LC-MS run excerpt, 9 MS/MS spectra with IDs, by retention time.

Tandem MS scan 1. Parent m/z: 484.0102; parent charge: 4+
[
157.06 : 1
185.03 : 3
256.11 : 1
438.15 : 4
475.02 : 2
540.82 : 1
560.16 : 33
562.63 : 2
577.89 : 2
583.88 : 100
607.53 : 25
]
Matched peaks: 560.16 = y4, 583.88 = y15^3, 607.53 = y16^3, 185.03 = b2, 256.11 = b3
Suggested sequence: LAAPENEKPAPVRTHM[Oxidation]R 0.85
PTMs: oxidation on M16
Elemental formula: C82H137N27O25S
Protein: Small ribosomal subunit protein uS19 (RPS15, Q01855)
Order not fixed by the main ion series: P4-R13, T14-R17

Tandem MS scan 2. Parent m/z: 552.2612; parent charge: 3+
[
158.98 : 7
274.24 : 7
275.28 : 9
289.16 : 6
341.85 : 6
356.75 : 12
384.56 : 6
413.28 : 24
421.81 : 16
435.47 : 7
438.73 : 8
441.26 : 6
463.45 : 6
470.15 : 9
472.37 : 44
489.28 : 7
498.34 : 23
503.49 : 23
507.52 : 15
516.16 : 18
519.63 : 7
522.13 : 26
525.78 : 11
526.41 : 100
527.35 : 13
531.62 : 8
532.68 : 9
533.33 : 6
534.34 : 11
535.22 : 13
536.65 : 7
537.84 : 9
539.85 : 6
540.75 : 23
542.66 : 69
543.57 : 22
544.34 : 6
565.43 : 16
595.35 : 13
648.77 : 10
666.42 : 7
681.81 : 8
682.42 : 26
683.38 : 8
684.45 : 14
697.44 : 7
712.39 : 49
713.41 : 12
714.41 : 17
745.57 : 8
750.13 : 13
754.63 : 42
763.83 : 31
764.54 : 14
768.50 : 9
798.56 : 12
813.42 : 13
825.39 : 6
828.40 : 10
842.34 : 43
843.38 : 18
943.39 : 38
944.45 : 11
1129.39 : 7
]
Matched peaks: 275.28 = y2, 435.47 = y3, 595.35 = y4, 682.42 = y5, 341.85 = y5^2, 842.34 = y6, 421.81 = y6^2, 943.39 = y7, 472.37 = y7^2, 1129.39 = y8, 565.43 = y8^2, 750.13 = y13^2, 413.28 = b5, 526.41 = b6, 712.39 = b7, 356.75 = b7^2, 813.42 = b8, 754.63 = b13^2, 825.39 = y6-NH3, 463.45 = y7-H2O^2, 681.81 = b12-H2O^2, 498.34 = a6, 158.98 = Imm-W, 527.35 = b6 M+1, 683.38 = y5 M+1, 713.41 = b7 M+1, 843.38 = y6 M+1, 944.45 = y7 M+1
Suggested sequence: RGAAGIWTC[Carbamidomethyl]SC[Carbamidomethyl]C[Carbamidomethyl]KK 0.99
PTMs: carbamidomethylation on C9, carbamidomethylation on C11 and carbamidomethylation on C12
Elemental formula: C67H111N23O20S3
Protein: Large ribosomal subunit protein eL43A (RPL43A, P0CX25)
Order not fixed by the main ion series: G2-G5

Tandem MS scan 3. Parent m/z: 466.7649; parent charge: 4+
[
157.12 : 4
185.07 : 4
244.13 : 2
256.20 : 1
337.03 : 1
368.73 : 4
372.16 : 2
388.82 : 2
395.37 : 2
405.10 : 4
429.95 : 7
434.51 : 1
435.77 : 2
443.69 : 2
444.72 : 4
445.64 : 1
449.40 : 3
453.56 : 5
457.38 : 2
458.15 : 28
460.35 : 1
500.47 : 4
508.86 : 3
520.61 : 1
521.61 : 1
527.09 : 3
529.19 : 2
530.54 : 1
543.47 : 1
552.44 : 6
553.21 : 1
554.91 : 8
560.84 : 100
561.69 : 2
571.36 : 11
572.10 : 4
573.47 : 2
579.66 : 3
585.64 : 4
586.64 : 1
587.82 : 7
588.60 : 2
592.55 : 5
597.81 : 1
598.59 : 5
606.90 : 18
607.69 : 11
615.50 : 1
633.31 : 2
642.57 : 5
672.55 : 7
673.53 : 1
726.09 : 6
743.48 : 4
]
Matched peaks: 508.86 = y8^2, 552.44 = y9^2, 587.82 = y10^2, 726.09 = y12^2, 560.84 = y14^3, 185.07 = b2, 743.48 = b7-H2O, 157.12 = a2
Suggested sequence: ALTKFEASQVTEKQRK 0.99
PTMs: none
Elemental formula: C81H138N24O26
Protein: Large ribosomal subunit protein uL29A (RPL35A, P0CX84)
Order not fixed by the main ion series: A1-L2, T3-K4, F5-E6, Q9-K16

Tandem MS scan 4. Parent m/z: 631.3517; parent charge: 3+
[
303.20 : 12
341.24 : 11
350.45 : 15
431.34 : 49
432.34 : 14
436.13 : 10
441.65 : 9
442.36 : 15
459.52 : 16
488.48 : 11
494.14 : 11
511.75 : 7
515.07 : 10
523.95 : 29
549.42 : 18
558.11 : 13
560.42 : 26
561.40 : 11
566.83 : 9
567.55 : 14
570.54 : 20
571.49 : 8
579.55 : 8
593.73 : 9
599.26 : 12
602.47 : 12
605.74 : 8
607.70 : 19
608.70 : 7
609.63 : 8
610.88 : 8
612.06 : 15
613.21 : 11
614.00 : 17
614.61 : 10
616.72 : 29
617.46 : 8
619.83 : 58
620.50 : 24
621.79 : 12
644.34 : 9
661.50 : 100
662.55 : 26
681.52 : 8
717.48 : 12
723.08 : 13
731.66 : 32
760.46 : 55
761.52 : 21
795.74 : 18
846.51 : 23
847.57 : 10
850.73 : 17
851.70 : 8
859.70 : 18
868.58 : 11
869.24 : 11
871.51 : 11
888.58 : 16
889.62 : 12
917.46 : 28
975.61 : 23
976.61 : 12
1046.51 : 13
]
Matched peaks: 303.20 = y2, 431.34 = y3, 560.42 = y4, 661.50 = y5, 760.46 = y6, 888.58 = y7, 975.61 = y8, 488.48 = y8^2, 523.95 = y9^2, 868.58 = y15^2, 341.24 = b3, 442.36 = b4, 570.54 = b5, 717.48 = b6, 846.51 = b7, 459.52 = b8^2, 566.83 = b10^2, 731.66 = b13^2, 795.74 = b14^2, 871.51 = y7-NH3, 859.70 = b15^2 or y15-H2O^2, 432.34 = y3 M+1, 561.40 = y4 M+1, 571.49 = b5 M+1, 662.55 = y5 M+1, 761.52 = y6 M+1, 847.57 = b7 M+1, 889.62 = y7 M+1, 976.61 = y8 M+1
Suggested sequence: RALTKFEASQVTEKQR 0.99
PTMs: none
Elemental formula: C81H138N26O26
Protein: Large ribosomal subunit protein uL29A (RPL35A, P0CX84)
Order not fixed by the main ion series: A2-L3, Q15-R16

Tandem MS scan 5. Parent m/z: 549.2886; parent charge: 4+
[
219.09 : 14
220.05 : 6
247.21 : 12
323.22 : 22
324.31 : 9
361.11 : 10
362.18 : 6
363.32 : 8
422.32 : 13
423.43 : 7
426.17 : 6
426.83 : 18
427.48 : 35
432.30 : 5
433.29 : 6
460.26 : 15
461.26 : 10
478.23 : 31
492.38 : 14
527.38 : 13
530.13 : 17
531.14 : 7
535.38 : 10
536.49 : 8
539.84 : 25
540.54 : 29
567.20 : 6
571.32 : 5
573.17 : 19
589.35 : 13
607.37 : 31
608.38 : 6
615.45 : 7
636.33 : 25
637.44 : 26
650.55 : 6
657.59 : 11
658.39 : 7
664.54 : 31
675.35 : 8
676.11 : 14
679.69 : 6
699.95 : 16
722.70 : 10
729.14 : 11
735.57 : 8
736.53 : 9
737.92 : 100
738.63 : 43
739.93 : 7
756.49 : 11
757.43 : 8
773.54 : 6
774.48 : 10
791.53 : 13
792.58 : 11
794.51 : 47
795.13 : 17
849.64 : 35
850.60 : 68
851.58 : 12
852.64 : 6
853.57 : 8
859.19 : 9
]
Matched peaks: 363.32 = y3, 478.23 = y4, 607.37 = y5, 676.11 = y11^2, 739.93 = y12^2, 615.45 = b7, 664.54 = b13^2, 737.92 = b14^2, 794.51 = b15^2, 859.19 = b16^2, 460.26 = y4-H2O, 589.35 = y5-H2O, 608.38 = y5 M+1
Suggested sequence: TGSRGGVTQVRVEFLEDTSR 0.99
PTMs: none
Elemental formula: C91H152N30O33
Order not fixed by the main ion series: T1-V7, V10-E13, T18-R20

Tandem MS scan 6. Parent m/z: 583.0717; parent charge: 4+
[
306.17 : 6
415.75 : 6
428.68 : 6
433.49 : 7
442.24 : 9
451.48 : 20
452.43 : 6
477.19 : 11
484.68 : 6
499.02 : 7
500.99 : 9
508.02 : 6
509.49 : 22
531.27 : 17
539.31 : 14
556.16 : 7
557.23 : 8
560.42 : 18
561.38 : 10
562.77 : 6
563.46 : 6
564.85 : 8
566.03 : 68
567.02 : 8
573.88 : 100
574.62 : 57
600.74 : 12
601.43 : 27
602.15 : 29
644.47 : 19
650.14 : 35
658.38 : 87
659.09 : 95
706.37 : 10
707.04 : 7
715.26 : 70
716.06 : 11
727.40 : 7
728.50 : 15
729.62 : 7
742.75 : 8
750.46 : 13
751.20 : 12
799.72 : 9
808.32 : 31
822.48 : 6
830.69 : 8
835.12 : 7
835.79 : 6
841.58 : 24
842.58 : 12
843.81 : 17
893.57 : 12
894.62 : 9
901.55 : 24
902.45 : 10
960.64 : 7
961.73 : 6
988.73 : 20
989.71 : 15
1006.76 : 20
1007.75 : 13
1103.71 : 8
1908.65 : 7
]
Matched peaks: 509.49 = y9^2, 566.03 = y10^2, 601.43 = y11^2, 658.38 = y12^2, 477.19 = y13^3, 750.46 = y14^2, 500.99 = y14^3, 808.32 = y15^2, 539.31 = y15^3, 843.81 = y16^2, 562.77 = y16^3, 531.27 = b5, 644.47 = b6, 830.69 = b8, 415.75 = b8^2, 901.55 = b9, 451.48 = b9^2, 508.02 = b10^2, 564.85 = b11^2, 600.74 = b12^2 or y17^3, 706.37 = y13-NH3^2 or y13-H2O^2, 715.26 = y13^2 or b7, 902.45 = b9 M+1
Suggested sequence: TRSSVLADALNAINNAEKTGKR 0.90
PTMs: none
Elemental formula: C96H169N33O34
Order not fixed by the main ion series: T1-V5, N14-R22

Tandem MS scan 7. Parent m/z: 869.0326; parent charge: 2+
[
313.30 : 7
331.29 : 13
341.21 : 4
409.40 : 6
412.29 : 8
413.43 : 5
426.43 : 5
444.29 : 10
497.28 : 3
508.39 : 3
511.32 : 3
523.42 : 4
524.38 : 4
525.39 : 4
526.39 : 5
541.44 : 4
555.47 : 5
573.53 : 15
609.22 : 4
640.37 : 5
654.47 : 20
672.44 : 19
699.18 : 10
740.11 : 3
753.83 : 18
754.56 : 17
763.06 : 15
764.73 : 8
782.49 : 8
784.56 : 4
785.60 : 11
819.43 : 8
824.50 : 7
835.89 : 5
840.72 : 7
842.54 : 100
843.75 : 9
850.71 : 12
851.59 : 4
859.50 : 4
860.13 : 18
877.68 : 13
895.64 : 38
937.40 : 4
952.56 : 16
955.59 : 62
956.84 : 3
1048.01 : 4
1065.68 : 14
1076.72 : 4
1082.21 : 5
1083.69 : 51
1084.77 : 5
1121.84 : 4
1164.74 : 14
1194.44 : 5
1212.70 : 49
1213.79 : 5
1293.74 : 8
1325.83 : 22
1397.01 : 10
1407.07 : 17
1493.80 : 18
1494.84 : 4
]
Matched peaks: 331.29 = y3, 444.29 = y4, 573.53 = y5, 672.44 = y6, 785.60 = y7, 842.54 = y8, 955.59 = y9, 1083.69 = y10, 1212.70 = y11, 1325.83 = y12, 1397.01 = y13, 699.18 = y13^2, 763.06 = y14^2, 341.21 = b3, 412.29 = b4, 525.39 = b5, 654.47 = b6, 782.49 = b7, 895.64 = b8, 952.56 = b9, 1065.68 = b10, 1164.74 = b11, 1293.74 = b12, 1493.80 = b14, 426.43 = y4-H2O, 555.47 = y5-H2O, 824.50 = y8-H2O, 508.39 = b5-NH3, 877.68 = b8-H2O, 497.28 = a5, 754.56 = a7, 860.13 = p-H2O^2, 1084.77 = y10 M+1, 1213.79 = y11 M+1, 1494.84 = b14 M+1
Suggested sequence: VLQALEKIGIVEISPK 0.99
PTMs: none
Elemental formula: C80H141N19O23
Order not fixed by the main ion series: V1-L2, P15-K16

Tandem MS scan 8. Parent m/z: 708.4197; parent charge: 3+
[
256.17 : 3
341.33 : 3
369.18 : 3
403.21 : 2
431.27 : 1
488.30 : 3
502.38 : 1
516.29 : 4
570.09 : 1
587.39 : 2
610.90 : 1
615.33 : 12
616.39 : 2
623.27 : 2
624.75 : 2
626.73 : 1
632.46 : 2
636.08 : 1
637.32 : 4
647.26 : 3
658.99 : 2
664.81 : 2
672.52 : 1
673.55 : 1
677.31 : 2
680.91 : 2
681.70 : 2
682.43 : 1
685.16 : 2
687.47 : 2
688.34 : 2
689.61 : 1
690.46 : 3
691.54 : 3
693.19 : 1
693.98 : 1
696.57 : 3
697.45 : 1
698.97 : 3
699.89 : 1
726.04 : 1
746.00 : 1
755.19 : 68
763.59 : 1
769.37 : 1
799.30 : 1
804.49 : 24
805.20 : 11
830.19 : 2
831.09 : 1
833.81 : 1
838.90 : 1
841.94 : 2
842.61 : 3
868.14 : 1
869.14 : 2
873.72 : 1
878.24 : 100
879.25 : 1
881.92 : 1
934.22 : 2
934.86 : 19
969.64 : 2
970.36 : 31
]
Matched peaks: 755.19 = y14^2, 804.49 = y15^2, 878.24 = y16^2, 934.86 = y17^2, 970.36 = y18^2, 647.26 = y18^3, 256.17 = b3, 369.18 = b4, 516.29 = b5, 615.33 = b6, 488.30 = a5, 616.39 = b6 M+1
Suggested sequence: ALAIFVPVPSLAGFHKVQTK 0.90
PTMs: none
Elemental formula: C102H163N25O24
Protein: Small ribosomal subunit protein eS7A (RPS7A, P26786)
Order not fixed by the main ion series: A1-L2, P7-K20

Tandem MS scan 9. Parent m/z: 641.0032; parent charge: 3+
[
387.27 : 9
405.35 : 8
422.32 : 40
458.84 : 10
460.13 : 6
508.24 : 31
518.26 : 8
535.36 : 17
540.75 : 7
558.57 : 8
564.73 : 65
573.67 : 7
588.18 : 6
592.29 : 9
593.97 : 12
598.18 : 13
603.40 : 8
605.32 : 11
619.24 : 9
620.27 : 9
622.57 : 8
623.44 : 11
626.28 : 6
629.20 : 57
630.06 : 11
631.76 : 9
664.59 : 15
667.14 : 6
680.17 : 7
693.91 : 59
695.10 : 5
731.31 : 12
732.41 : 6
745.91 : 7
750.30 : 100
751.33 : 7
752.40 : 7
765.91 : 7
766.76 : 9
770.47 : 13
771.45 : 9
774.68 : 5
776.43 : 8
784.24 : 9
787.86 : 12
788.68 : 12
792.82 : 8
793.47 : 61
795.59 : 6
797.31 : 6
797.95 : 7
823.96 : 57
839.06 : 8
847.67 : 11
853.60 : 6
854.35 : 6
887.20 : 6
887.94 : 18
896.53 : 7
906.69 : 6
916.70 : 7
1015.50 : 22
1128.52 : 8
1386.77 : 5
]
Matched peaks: 422.32 = y3, 535.36 = y4, 664.59 = y5, 793.47 = y6, 906.69 = y7, 731.31 = y12^2, 795.59 = y13^2, 839.06 = y14^2, 896.53 = y15^2, 598.18 = y15^3, 460.13 = b4, 588.18 = b5, 458.84 = b8^2, 1015.50 = b9, 508.24 = b9^2, 1128.52 = b10, 564.73 = b10^2, 629.20 = b11^2, 1386.77 = b12, 693.91 = b12^2, 750.30 = b13^2, 823.96 = b14^2, 405.35 = y3-NH3, 518.26 = y4-NH3, 776.43 = y6-NH3, 770.47 = b7-H2O
Suggested sequence: [Acetyl]-SDSQQSIKVLEELFQK 0.99
PTMs: acetylation on the N-terminus
Elemental formula: C84H137N21O30
Protein: Elongation factor 3A (YEF3, P16521)
Order not fixed by the main ion series: S6-K8, Q15-K16

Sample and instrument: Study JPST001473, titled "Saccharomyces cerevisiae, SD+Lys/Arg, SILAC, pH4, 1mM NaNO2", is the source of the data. The sample is from Saccharomyces cerevisiae. Light (control) and heavy Arg/Lys (nitrite-treated) whole-cell protein mixed equally, non-reducing SDS-PAGE, gel slices reduced, alkylated, trypsin-digested; nano-LC C18 gradient on LTQ-Orbitrap XL, top-3 CID MS/MS. Conditions of this sample: material: whole cells; medium: SD medium pH 4.0 with arginine and lysine; time: 1 h; extract: SDS-PAGE gel slice, trypsin digest; silac mix: light untreated control and heavy 1 mM NaNO2. Protease for the digest: trypsin. Fragmentation was done with CID. The fragment scans are low resolution (about ±0.5 m/z).